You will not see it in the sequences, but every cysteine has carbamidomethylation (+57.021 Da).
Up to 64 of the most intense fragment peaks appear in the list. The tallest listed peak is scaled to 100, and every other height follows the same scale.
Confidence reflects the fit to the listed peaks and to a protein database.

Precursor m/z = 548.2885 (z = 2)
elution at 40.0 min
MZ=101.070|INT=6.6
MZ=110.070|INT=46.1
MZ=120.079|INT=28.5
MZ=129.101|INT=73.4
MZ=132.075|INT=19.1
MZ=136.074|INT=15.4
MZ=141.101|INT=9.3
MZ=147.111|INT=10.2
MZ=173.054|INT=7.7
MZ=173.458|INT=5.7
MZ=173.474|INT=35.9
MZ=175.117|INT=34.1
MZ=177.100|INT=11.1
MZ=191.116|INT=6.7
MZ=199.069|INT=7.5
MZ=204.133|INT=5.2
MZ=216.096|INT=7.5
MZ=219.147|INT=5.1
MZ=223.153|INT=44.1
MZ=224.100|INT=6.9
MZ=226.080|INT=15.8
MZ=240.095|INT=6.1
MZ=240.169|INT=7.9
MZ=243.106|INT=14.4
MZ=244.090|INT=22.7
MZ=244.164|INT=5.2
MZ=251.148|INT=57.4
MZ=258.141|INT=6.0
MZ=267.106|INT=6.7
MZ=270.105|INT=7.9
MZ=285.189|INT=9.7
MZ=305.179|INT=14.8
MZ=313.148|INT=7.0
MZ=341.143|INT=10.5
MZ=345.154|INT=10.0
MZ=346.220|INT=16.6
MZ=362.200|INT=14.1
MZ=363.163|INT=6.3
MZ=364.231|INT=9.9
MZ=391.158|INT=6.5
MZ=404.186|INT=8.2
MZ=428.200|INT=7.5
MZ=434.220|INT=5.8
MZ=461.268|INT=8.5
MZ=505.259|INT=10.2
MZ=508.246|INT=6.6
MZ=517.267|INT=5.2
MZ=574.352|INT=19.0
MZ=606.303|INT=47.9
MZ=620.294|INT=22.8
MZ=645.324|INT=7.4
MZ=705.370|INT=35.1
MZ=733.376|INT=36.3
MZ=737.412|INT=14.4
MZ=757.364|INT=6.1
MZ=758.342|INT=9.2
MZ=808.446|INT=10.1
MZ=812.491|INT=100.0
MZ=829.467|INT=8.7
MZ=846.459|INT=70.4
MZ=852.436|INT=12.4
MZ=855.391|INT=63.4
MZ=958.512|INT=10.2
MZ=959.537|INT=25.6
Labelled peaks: [(101.070, "imm(Q)"), (129.101, "y1-18"), (136.074, "imm(Y)"), (147.111, "y1"), (199.069, "b2-18"), (258.141, "y2-17"), (270.105, "b3-18"), (341.143, "b4-18"), (362.200, "y3"), (461.268, "y4"), (574.352, "y5"), (737.412, "y6"), (808.446, "y7")]
Peptide: ESAAYLVSQK - 90%
Modified residues: none; Elemental formula: C48H78N12O17; Calculated mass: 1094.5608 Da; Matched intensity: 17%; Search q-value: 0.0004; Source protein: Nap-like protein (ROHU_018877, A0A498N4U5)
Another precursor seems to contribute: GDAFVTAETGK, 2+, precursor 548.27. Ions: b2 173.054, y2 204.133, b3 244.090, y3 305.179, b4 391.158, y4 434.220, y5 505.259, y6 606.303, y7 705.370, y8 852.436

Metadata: Sample source (organism): Labeo rohita. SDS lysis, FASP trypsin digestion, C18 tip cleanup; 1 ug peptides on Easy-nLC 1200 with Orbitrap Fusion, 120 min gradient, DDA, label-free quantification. Recorded for this sample: material: intestine tissue; treatment: vehicle (PBS injection); time: 48 hours post infection. The enzyme used for digestion was trypsin. MS instrument: Orbitrap Fusion | fragmentation: HCD.